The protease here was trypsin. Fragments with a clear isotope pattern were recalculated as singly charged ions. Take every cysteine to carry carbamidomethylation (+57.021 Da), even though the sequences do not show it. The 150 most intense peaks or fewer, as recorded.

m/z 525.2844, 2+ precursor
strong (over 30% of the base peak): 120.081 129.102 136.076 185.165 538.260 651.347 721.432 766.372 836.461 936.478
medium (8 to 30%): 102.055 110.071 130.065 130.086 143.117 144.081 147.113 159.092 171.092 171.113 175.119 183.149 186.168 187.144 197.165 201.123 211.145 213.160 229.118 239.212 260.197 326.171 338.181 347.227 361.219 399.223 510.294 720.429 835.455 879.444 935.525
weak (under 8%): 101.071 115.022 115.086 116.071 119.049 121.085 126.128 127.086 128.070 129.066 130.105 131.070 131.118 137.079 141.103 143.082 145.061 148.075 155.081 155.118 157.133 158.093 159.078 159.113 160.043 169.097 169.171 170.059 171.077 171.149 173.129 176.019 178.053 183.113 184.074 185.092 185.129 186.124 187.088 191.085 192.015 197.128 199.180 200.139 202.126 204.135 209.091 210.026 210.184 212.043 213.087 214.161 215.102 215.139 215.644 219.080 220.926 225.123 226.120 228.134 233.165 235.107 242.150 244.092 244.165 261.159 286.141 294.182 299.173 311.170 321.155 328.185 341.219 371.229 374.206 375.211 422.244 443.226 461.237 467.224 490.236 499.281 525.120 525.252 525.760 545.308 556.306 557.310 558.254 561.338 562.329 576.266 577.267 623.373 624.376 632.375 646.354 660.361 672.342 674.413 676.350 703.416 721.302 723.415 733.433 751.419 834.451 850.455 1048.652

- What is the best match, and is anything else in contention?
  LGLDLAEYR
Conf.: very high

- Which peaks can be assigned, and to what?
  y_8 (936.478), y_6 (766.372), Imm-Y (136.076), y_5 (651.347), y_4 (538.260), y_1 (175.119), y_2 (338.181), b_2 (171.113), a_2 (143.117), Imm-E (102.055), b_4 (399.223), y_3 (467.224), y_2-NH3 (321.155), internal GLD (286.141), Imm-Y isotope (137.079), y_1-NH3 (158.093), a_4 (371.229)

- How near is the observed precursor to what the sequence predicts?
  Theoretical m/z = 525.2849, thus error = -1.0 ppm.

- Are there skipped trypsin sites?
  Missed cleavages: none.

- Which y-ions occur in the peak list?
  y1, y2, y3, y4, y5, y6 and y8.